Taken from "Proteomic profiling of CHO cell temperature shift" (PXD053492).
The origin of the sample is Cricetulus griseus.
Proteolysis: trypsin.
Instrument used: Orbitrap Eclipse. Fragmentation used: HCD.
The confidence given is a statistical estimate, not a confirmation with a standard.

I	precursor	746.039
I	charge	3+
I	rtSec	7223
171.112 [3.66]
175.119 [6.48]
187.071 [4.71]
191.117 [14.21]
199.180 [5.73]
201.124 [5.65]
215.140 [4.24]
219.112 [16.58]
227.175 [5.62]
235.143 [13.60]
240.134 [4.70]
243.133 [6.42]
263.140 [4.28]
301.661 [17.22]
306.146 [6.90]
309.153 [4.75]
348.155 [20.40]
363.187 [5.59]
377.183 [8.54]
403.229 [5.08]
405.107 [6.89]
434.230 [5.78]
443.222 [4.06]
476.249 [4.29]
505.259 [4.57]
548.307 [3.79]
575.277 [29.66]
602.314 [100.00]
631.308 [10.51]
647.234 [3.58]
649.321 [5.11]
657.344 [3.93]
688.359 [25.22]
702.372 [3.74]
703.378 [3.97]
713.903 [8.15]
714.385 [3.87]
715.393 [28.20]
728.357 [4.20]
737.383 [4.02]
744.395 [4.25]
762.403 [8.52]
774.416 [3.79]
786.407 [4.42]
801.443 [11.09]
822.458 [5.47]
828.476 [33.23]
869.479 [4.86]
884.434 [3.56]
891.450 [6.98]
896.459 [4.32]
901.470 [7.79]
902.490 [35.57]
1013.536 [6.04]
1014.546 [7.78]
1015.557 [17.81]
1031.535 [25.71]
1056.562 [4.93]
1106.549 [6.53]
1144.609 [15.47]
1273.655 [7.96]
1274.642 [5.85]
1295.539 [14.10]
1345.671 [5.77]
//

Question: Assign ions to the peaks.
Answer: 363.187 [y3 +SEK], 434.230 [y4 +A], 505.259 [y5 +A], 602.314 [y6 +P], 301.661 [y6++], 715.393 [y7 +I], 828.476 [y8 +L], 1274.642 [y12], 1345.671 [y13 +A], 263.140 [b2 +VY], 649.321 [b6], 762.403 [b7 +L], 891.450 [b8 +E], 1295.539 [b12], 631.308 [b6-H2O], 744.395 [b7-H2O], 235.143 [a2], 187.071 [int. EG], 199.180 [int. IL-CO], 201.124 [int. SI], 215.140 [int. LE-CO], 227.175 [int. IL], 240.134 [int. PAA], 243.133 [int. LE], 405.107 [int. ADCD]

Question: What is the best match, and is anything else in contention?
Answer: VYEGSILEADCDILIPAASEK [very strong, 99%]

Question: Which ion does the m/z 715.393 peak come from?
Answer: m/z 715.393 is identified as y7, representing the last 7 residues (IPAASEK), charge 1+.

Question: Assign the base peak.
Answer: The annotation at m/z 602.314 is y6, which stands for the last 6 residues (PAASEK), charge 1+.